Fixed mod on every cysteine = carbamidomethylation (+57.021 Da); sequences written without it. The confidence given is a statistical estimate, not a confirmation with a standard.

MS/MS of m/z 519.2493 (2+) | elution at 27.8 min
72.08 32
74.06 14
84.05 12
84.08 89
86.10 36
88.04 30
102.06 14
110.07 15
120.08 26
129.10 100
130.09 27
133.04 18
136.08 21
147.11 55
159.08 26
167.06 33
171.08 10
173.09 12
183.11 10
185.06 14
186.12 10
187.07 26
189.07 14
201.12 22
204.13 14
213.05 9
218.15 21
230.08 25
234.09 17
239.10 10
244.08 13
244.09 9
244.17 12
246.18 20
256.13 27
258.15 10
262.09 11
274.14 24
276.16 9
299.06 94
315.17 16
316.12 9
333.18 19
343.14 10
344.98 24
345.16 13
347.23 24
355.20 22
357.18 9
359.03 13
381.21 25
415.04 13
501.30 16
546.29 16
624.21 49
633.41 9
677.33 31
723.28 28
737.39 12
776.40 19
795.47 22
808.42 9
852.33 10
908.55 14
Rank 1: DNANELYAK (99%)
PTMs: none | Theoretical neutral mass: 1036.4825 Da | Mass error: +1.5 ppm | Intensity explained: 36% | Backbone bonds with an ion: 5 of 8 | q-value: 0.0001 | Source protein: Penicillin-binding protein 2 (mrdA, A0A0B7GRU3) | Residues: 294-302
Explained peaks: 147.11 y_1, 218.15 y_2, 381.21 y_3, 737.39 y_6, 808.42 y_7, 230.08 b_2, 129.10 y_1-H2O, 130.09 y_1-NH3, 201.12 y_2-NH3, 213.05 b_2-NH3, 88.04 a_1, 357.18 int. NEL, 84.05 imm. E-H2O, 84.08 imm. K-NH3, 86.10 imm. L/I, 102.06 imm. E, 136.08 imm. Y
Likely interfering peptide: CTVMNVEGK, charge 2, m/z 519.24; its peaks: 204.13 y_2, 262.09 b_2, 333.18 y_3, 546.29 y_5, 677.33 y_6, 776.40 y_7

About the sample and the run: The sample: organism: Treponema phagedenis; material: cell pellet. The sample was digested using trypsin. The mass spectrometer used for acquisition was Q Exactive.